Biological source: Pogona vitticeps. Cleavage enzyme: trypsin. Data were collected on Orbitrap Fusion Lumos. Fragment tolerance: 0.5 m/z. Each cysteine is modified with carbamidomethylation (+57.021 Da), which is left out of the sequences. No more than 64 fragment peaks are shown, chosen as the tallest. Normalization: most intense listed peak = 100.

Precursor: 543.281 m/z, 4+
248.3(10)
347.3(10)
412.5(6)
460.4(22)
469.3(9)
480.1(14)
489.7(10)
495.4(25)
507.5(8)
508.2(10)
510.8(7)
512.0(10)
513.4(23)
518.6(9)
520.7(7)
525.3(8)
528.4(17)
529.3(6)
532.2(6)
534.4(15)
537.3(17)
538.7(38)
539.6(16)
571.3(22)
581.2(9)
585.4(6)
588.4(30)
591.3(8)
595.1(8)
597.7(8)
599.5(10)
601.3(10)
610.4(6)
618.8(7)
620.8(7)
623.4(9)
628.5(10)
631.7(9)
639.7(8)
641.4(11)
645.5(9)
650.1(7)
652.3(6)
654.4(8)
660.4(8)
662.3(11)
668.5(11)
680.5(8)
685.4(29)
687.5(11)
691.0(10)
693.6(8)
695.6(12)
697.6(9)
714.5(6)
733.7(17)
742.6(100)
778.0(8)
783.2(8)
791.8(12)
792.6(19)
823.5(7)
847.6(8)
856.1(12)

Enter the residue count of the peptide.
Peptide length = 21 residues.

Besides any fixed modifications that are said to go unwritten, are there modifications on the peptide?
No, there is none to report.

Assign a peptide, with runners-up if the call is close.
CGSKDNIKHSAGGGNVQIVTK (99%)

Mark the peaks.
ion	m/z
y2	248.3
y3	347.3
y4	460.4
y5	588.4
y6	687.5
b6	662.3
b12 2+	628.5
b14 2+	685.4
b15 2+	742.6
b17 2+	856.1
y5-NH3 or b17 3+	571.3
p-H2O 4+	538.7